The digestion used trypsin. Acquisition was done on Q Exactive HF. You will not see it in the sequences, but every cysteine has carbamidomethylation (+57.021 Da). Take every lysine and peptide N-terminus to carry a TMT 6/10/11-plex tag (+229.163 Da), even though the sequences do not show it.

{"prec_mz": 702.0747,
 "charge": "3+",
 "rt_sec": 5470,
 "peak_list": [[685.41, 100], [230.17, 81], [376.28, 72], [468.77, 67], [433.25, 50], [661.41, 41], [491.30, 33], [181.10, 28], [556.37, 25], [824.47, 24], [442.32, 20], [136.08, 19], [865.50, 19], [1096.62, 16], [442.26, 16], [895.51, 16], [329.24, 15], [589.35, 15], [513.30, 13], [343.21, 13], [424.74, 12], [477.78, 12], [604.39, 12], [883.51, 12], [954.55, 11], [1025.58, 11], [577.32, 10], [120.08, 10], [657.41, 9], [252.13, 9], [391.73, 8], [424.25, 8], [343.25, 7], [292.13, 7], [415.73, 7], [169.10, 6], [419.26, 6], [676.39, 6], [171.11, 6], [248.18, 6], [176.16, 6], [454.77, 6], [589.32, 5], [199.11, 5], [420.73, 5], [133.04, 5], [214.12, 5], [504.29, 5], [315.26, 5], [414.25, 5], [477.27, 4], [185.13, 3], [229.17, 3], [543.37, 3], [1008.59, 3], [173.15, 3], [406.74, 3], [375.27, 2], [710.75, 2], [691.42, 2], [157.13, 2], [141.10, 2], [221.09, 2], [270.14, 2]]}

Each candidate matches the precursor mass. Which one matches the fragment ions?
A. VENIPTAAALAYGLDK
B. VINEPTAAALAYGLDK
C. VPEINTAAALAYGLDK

It's B: VINEPTAAALAYGLDK. Count of matched b and y ions: 13 for A, 15 for B and 12 for C.

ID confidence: 99%
Peaks accounted for: 136.08: immonium Y; 157.13: int. AL-CO; 171.11: int. GL; 181.10: int. PT-H2O; 185.13: int. AL; 199.11: int. PT; 214.12: int. AAA; 221.09: int. YG; 230.17: cleaved tag; 252.13: int. PTA-H2O; 270.14: int. PTA; 292.13: int. AYG; 329.24: b1; 376.28: y1; 442.32: b2; 491.30: y2; 556.37: b3; 604.39: y3; 657.41: a4; 661.41: y4; 685.41: b4; 824.47: y5; 865.50: b6-H2O; 883.51: b6; 895.51: y6; 954.55: b7; 1008.59: y7; 1025.58: b8; 1096.62: b9